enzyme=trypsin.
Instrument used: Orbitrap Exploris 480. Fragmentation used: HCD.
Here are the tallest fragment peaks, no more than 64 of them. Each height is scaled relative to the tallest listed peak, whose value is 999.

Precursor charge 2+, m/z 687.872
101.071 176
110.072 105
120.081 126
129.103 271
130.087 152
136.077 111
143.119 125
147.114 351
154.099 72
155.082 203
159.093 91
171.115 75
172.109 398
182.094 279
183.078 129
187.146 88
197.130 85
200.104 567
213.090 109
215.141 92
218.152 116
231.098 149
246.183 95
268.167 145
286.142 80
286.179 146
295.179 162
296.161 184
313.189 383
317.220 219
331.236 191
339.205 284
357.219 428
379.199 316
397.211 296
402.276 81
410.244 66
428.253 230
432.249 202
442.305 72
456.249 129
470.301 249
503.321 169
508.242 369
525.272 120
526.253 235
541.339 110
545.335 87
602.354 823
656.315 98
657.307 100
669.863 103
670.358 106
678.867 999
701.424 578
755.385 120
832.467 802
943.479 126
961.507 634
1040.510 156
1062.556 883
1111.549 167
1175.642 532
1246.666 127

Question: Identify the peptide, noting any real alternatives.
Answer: QALTEMVGLDAVK (secure)

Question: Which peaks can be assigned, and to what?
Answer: a_1 at 101.071, y_1-H2O at 129.103, y_1-NH3 at 130.087, int GL-CO at 143.119, y_1 at 147.114, int GL at 171.115, a_2 at 172.109, b_2-H2O at 182.094, b_2-NH3 at 183.078, int LT-CO at 187.146, int LT-H2O at 197.130, b_2 at 200.104, int TE-H2O at 213.090, int LT at 215.141, int TE at 231.098, y_2 at 246.183, int ALT-H2O at 268.167, int GLD at 286.142, int ALT at 286.179, b_3-H2O at 295.179, b_3-NH3 at 296.161, b_3 at 313.189, y_3 at 317.220, b_4-NH3 at 397.211, y_4 at 432.249, b_5-H2O at 525.272, b_5-NH3 at 526.253, y_5 at 545.335, y_6 at 602.354, b_6-H2O at 656.315, precursor-H2O++ at 678.867, y_7 at 701.424, b_7-H2O at 755.385, y_8 at 832.467, y_9 at 961.507, b_10-H2O at 1040.510, y_10 at 1062.556, b_11-H2O at 1111.549, y_11 at 1175.642

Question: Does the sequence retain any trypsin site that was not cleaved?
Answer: Missed cleavages: none.

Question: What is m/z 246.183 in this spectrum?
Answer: That peak, m/z 246.183, is y_2: the last 2 residues (VK), charge 1+.